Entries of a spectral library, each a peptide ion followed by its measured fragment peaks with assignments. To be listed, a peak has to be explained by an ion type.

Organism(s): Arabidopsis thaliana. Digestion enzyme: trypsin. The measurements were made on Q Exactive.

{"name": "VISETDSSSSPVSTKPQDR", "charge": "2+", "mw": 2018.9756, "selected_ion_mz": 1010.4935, "Mz": [175.119, 185.166, 213.160, 217.082, 515.257, 643.353, 688.344, 831.432, 904.417, 975.430, 1001.483, 1027.549, 1114.581, 1201.612, 1288.639, 1375.678, 1490.699, 1591.747, 1807.822], "rel": [28, 19, 10, 10, 100, 27, 28, 32, 84, 11, 46, 97, 35, 31, 25, 29, 28, 25, 27], "assignment": ["y(1)", "a(2)", "b(2)", "SE internal", "y(4)", "y(5)", "y(13)^2", "y(7)", "y(17)^2", "b(10)-H2O", "precursor-H2O^2", "y(9)", "y(10)", "y(11)", "y(12)", "y(13)", "y(14)", "y(15)", "y(17)"]}
Certainty: confident

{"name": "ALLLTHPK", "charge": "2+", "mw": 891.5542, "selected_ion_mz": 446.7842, "Mz": [147.112, 157.133, 185.126, 199.180, 211.118, 227.174, 235.118, 239.113, 244.165, 298.212, 334.185, 352.196, 363.212, 381.223, 482.270, 595.355, 708.438], "rel": [6, 67, 27, 16, 4, 7, 4, 10, 31, 10, 6, 17, 4, 8, 34, 70, 100], "assignment": ["y(1)", "a(2)", "b(2)", "LL-CO internal", "TH-CO internal", "LL internal", "HP internal", "TH internal", "y(2)", "b(3)", "LTH-H2O internal", "LTH internal", "y(3)-H2O", "y(3)", "y(4)", "y(5)", "y(6)"]}
Certainty: confident

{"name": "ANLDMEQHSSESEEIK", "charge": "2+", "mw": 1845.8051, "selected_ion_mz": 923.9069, "Mz": [147.112, 260.195, 299.169, 371.228, 389.238, 414.194, 518.275, 545.237, 605.304, 657.251, 717.305, 774.815, 785.315, 794.305, 821.378, 888.383, 908.421, 914.894, 1045.475, 1173.518, 1242.482, 1302.558], "rel": [21, 34, 11, 11, 12, 24, 12, 13, 12, 11, 50, 37, 11, 35, 29, 14, 45, 100, 67, 30, 13, 45], "assignment": ["y(1)", "y(2)", "b(3)", "y(3)-H2O", "y(3)", "b(4)", "y(4)", "b(5)", "y(5)", "b(6)-NH3", "y(12)^2", "y(13)^2", "b(7)-NH3", "b(14)^2", "y(7)", "y(15)^2", "y(8)", "precursor-H2O^2", "y(9)", "y(10)", "b(11)", "y(11)"]}
Certainty: confident

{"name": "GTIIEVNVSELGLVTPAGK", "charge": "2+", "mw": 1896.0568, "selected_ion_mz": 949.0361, "Mz": [204.136, 243.132, 254.150, 272.159, 372.224, 385.245, 455.254, 473.271, 496.276, 514.288, 572.341, 595.349, 685.421, 742.448, 808.447, 826.462, 855.536, 913.498, 984.576, 1071.603, 1170.677, 1284.714, 1383.781, 1512.828, 1625.901], "rel": [14, 15, 50, 16, 95, 16, 12, 73, 12, 17, 17, 11, 10, 42, 12, 19, 23, 10, 15, 100, 34, 85, 53, 59, 13], "assignment": ["y(2)", "IE internal", "b(3)-H2O", "b(3)", "y(4)", "b(4)", "y(5)-H2O", "y(5)", "b(5)-H2O", "b(5)", "y(6)", "b(6)-H2O", "y(7)", "y(8)", "b(8)-H2O", "b(8)", "y(9)", "b(9)", "y(10)", "y(11)", "y(12)", "y(13)", "y(14)", "y(15)", "y(16)"]}
Certainty: confident